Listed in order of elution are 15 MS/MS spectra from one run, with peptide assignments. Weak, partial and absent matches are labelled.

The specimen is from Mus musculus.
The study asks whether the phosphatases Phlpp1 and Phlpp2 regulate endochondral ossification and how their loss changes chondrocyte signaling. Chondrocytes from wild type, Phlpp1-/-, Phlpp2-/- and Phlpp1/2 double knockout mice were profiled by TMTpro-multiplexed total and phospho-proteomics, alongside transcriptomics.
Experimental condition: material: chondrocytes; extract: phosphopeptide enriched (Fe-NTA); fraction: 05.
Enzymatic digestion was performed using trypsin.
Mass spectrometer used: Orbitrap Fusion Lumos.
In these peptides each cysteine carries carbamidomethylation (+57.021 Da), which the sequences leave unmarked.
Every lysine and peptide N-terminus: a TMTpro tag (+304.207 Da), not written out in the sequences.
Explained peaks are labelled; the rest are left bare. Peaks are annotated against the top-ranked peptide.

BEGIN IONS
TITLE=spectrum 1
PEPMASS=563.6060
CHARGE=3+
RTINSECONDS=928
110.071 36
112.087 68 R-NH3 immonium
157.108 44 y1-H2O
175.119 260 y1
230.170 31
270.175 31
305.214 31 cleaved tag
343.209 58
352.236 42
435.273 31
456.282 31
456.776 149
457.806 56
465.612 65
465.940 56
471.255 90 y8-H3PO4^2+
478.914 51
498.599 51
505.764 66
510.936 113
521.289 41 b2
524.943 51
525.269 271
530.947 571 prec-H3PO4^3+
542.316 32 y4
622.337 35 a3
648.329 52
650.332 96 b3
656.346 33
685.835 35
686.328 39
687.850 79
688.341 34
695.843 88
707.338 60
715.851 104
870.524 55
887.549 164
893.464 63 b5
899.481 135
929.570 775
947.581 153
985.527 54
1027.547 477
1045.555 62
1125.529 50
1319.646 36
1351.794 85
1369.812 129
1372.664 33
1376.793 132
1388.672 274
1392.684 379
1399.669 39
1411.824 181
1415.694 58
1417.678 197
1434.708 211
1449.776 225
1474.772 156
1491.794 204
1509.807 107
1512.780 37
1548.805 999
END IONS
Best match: SEESRSS(+79.97)PNRR - 0.60; or SEESRS(+79.97)SPNRR - 0.40

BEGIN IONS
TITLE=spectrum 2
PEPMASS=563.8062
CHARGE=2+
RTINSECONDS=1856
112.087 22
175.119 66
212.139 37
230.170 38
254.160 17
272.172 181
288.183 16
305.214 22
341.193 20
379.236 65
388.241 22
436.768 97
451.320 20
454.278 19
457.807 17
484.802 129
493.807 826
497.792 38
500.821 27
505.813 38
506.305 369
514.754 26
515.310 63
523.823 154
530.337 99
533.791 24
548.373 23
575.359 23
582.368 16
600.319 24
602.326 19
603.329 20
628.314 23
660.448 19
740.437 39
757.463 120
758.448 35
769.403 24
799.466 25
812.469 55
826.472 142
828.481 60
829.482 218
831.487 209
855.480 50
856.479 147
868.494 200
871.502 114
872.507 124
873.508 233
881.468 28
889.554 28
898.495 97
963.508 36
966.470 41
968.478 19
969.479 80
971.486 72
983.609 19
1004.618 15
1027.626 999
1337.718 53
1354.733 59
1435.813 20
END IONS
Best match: no peptide assigned

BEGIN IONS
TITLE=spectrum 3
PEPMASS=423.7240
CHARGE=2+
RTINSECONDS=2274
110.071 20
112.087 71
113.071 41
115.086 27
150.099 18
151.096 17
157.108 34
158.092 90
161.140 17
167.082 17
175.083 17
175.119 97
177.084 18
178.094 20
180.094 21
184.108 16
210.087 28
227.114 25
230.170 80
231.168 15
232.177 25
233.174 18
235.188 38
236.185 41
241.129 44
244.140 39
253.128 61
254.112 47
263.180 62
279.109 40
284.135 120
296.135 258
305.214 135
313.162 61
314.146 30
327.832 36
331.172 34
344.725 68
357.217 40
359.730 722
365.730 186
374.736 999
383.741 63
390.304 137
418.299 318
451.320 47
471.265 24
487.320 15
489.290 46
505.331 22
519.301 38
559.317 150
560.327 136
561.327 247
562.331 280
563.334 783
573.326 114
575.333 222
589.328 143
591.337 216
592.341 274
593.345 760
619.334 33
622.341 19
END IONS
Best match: unknown

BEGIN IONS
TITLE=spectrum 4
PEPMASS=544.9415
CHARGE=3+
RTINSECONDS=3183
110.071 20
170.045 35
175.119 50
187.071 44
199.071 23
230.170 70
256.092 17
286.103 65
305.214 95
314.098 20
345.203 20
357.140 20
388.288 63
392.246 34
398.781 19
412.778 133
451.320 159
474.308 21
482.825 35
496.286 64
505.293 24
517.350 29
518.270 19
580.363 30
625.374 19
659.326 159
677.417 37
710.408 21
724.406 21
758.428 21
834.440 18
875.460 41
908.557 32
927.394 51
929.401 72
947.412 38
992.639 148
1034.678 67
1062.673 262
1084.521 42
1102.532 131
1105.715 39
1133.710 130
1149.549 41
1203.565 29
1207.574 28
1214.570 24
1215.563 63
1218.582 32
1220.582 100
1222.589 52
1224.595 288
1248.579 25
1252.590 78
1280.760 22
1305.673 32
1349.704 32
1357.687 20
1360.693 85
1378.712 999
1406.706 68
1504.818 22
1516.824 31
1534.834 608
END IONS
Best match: unknown

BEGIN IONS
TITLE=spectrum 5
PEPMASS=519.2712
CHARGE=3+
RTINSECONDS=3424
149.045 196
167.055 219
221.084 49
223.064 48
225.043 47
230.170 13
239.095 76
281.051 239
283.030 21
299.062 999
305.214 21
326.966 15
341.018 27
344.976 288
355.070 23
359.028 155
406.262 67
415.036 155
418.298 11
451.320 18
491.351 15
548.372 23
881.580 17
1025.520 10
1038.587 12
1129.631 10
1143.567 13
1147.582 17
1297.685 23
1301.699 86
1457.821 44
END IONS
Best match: no peptide assigned

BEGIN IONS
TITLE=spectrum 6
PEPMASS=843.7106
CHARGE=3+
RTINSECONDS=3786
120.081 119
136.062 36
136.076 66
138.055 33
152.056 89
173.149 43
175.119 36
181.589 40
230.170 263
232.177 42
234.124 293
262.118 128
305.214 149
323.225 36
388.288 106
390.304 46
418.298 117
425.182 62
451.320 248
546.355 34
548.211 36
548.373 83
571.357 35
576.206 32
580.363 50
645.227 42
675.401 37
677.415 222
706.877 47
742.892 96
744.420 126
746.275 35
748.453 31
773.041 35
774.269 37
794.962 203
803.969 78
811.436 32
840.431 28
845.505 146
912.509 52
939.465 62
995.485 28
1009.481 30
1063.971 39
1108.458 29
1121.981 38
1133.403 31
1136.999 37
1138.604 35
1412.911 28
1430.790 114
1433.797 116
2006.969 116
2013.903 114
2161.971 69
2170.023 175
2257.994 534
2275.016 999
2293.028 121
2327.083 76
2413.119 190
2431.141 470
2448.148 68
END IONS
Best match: no confident match

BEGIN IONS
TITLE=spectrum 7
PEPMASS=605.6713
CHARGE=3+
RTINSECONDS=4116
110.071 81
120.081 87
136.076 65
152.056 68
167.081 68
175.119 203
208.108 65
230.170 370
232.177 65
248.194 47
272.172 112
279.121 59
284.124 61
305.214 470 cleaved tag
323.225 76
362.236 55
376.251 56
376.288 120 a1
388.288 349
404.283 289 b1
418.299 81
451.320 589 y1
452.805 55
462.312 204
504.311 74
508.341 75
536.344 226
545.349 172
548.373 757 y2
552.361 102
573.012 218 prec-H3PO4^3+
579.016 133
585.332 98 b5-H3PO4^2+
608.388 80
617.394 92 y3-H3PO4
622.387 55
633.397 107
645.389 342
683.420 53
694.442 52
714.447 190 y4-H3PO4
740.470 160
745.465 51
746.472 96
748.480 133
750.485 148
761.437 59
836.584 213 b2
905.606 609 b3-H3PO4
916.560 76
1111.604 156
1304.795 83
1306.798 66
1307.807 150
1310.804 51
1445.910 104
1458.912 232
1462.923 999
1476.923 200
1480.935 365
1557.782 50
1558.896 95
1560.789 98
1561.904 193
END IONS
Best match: VKS(+79.97)PS(+79.97)PK - 0.95

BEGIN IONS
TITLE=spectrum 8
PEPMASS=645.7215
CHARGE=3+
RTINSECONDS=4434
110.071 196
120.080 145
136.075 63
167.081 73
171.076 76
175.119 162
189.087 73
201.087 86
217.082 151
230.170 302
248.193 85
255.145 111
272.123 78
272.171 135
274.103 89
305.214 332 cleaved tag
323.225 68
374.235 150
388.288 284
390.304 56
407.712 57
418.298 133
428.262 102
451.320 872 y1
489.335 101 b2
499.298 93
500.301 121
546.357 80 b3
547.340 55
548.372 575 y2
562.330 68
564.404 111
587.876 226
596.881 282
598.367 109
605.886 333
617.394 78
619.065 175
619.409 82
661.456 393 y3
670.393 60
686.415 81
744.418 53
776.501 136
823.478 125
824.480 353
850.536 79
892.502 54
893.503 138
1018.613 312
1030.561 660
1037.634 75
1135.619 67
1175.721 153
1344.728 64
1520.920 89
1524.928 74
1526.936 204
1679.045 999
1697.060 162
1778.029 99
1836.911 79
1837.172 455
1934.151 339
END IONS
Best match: ALGS(+79.97)KEIPK - 0.60

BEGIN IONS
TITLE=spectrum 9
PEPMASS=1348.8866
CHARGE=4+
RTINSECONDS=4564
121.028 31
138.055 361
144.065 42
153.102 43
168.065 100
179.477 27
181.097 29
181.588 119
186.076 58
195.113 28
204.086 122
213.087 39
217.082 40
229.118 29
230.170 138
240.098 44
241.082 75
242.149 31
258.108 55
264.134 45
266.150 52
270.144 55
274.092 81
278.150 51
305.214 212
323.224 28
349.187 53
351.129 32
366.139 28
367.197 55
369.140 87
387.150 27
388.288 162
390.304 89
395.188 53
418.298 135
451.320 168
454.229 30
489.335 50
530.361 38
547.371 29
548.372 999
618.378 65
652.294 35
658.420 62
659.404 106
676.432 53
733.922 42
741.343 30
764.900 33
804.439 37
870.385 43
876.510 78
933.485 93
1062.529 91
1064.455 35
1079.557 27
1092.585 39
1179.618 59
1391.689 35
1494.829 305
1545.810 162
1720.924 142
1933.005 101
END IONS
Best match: unassigned

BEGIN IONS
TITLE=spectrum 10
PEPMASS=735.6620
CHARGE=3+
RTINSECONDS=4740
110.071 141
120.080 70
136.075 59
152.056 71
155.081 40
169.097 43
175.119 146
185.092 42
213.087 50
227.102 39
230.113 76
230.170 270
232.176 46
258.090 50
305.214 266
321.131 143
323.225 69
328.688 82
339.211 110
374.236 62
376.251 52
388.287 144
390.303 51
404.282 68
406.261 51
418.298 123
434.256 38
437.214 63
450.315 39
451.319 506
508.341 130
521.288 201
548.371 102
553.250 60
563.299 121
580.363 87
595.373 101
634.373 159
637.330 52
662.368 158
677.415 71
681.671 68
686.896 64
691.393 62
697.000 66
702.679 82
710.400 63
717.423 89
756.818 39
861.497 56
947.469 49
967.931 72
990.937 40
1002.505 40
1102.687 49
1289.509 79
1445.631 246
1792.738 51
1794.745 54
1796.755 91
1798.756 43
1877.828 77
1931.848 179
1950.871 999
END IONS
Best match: none found

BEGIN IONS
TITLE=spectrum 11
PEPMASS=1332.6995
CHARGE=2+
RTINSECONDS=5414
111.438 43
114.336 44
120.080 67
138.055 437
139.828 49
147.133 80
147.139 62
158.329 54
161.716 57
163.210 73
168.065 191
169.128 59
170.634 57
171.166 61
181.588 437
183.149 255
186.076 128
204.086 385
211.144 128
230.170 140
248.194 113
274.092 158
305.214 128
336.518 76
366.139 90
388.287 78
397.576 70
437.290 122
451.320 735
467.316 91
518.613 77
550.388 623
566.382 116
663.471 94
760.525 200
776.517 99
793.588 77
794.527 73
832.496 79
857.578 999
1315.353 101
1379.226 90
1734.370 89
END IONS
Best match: none found

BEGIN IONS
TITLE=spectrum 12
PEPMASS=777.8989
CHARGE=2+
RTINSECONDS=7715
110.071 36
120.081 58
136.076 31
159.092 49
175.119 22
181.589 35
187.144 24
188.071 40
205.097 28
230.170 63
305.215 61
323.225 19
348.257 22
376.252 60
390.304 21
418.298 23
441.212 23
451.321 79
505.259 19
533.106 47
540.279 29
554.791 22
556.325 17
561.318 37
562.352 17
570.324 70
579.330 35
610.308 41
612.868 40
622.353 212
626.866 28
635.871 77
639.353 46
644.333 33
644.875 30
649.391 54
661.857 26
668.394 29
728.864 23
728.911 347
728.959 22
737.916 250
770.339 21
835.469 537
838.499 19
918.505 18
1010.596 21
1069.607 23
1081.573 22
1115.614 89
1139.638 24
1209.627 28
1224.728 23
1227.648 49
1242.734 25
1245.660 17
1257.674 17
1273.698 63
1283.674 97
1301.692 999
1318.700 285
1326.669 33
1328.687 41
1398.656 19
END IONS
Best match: no peptide assigned

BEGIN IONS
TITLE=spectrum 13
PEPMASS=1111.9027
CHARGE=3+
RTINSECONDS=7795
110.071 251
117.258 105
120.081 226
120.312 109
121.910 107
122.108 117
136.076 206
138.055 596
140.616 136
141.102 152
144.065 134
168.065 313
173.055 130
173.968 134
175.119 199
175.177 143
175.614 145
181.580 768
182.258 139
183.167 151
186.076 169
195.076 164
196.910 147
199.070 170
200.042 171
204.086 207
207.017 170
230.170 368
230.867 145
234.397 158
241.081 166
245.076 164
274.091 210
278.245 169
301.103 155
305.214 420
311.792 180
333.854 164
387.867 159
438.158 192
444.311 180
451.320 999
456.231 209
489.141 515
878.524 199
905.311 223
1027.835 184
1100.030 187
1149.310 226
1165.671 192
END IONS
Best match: unidentified

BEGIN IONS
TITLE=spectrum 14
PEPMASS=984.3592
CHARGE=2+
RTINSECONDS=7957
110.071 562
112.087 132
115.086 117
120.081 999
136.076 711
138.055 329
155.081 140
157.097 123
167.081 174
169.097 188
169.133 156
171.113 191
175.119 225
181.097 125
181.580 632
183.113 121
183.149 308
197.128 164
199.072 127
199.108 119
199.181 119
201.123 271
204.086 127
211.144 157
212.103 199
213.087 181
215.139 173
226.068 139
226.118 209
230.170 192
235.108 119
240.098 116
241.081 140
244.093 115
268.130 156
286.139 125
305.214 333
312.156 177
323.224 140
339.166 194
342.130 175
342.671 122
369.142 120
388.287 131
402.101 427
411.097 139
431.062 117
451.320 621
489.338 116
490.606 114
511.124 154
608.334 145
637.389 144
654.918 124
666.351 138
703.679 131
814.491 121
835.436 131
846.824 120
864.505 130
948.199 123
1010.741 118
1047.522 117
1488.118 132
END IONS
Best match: unassigned

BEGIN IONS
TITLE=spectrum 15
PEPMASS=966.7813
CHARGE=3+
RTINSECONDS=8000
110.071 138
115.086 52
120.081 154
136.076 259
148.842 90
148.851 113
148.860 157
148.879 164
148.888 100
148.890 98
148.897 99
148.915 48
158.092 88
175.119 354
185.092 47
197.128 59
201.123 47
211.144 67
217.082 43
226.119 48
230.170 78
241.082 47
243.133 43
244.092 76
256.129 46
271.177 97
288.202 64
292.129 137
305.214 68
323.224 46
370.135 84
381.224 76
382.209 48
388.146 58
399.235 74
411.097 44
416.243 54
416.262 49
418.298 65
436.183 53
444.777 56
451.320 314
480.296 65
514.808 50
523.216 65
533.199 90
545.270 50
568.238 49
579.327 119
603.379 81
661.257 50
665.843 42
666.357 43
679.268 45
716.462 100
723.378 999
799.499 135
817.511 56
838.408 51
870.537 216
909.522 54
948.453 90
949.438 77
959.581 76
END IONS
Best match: no confident match